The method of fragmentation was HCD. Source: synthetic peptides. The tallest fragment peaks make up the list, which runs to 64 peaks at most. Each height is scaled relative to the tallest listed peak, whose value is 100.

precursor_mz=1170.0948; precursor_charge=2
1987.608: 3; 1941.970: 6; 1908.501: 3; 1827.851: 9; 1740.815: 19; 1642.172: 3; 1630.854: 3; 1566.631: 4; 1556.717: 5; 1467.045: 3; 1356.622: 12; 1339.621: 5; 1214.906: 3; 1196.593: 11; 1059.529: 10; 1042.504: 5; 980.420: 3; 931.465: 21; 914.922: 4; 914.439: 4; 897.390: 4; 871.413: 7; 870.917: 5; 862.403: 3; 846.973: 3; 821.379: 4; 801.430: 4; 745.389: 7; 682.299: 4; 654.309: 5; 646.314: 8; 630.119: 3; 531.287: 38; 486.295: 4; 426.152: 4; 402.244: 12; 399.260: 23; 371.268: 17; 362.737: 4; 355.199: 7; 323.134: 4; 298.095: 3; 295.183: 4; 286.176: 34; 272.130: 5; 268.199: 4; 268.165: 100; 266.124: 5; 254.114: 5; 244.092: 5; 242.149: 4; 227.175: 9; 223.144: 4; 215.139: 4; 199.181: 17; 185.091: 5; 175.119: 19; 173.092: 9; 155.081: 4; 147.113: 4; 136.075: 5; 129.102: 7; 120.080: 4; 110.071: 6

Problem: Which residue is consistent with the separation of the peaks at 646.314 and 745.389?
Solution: The difference is 99.075, which corresponds to valine (V), residue mass 99.068.

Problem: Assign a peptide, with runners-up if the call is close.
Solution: ATLIISPSSIC[+57.0215]HQWVDEINR (prob. 99%)

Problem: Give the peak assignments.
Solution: {"imm(H)": 110.071, "b_2-H2O": 155.081, "b_2": 173.092, "y_1": 175.119, "internal-SP": 185.091, "internal-LI-CO": 199.181, "internal-TL": 215.139, "internal-LI": 227.175, "internal-HQ": 266.124, "b_3-H2O": 268.165, "y_2-NH3": 272.130, "b_3": 286.176, "internal-C[+57.0215]H": 298.095, "a_4": 371.268, "b_4": 399.260, "y_3": 402.244, "y_4": 531.287, "y_5": 646.314, "internal-PSSIC[+57.0215]H": 682.299, "y_6": 745.389, "y_14-NH3++": 862.403, "y_14++": 870.917, "y_14++ isotope": 871.413, "y_15++": 914.439, "y_7": 931.465, "y_8-NH3": 1042.504, "y_8": 1059.529, "y_9": 1196.593, "y_10": 1356.622, "y_12": 1556.717, "y_14": 1740.815, "y_15": 1827.851}

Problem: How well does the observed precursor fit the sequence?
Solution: Referenced to the computed m/z of 1170.0943, the error is +0.5 ppm.

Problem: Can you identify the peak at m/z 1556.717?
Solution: Assignment for m/z 1556.717: y_12, i.e. the last 12 residues (SICHQWVDEINR), charge 1+.

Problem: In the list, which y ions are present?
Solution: y1, y3, y4, y5, y6, y7, y8, y9, y10, y12, y14 and y15.